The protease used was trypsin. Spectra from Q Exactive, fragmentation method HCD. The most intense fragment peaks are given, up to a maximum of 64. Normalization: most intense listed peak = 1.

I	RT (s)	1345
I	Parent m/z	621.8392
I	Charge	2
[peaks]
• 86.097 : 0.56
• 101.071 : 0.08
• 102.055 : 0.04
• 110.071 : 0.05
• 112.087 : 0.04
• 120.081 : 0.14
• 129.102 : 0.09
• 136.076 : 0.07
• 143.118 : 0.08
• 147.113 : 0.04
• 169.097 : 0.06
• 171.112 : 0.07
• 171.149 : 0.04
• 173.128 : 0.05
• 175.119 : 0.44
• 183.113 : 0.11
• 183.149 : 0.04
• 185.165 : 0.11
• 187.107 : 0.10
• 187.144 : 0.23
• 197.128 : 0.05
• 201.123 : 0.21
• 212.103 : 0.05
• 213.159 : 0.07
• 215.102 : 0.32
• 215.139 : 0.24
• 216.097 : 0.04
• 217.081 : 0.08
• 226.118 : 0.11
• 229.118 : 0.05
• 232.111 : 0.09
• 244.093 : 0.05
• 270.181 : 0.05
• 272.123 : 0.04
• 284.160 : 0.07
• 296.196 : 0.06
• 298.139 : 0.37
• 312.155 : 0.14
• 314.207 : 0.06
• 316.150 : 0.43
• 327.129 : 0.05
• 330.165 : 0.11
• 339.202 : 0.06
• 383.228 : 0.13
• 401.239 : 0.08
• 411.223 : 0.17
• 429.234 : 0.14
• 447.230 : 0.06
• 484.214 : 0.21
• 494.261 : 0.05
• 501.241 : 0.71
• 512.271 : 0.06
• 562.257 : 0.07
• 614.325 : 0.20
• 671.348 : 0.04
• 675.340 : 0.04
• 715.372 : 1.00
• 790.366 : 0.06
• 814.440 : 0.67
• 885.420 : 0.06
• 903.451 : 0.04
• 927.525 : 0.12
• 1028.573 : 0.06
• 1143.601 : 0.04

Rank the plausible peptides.
VDTLVTIPNDR
Probability: 0.99

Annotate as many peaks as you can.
[(86.097, "immonium L/I"), (112.087, "immonium R-NH3"), (173.128, "int VT-CO"), (175.119, "y1"), (183.113, "int VT-H2O"), (185.165, "int LV-CO"), (187.107, "a2"), (187.144, "int TL-CO"), (197.128, "int TL-H2O"), (201.123, "int VT"), (212.103, "int PN"), (213.159, "int LV"), (215.102, "b2"), (215.139, "int TL"), (217.081, "int DT"), (296.196, "int TLV-H2O"), (298.139, "b3-H2O"), (312.155, "int DTL-H2O"), (314.207, "int TLV"), (316.150, "b3"), (327.129, "int PND"), (330.165, "int DTL"), (401.239, "a4"), (411.223, "b4-H2O"), (429.234, "b4"), (484.214, "y4-NH3"), (501.241, "y4"), (614.325, "y5"), (715.372, "y6"), (814.440, "y7"), (927.525, "y8"), (1028.573, "y9"), (1143.601, "y10")]

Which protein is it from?
Cell division protein FtsZ (ftsZ, A3DCK4, Acetivibrio thermocellus), residues 170 to 180 (shared; other genes: 2).

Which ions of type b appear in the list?
b2, b3 and b4.

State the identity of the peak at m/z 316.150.
For m/z 316.150, the assignment is b3: the first 3 residues (VDT), charge 1+.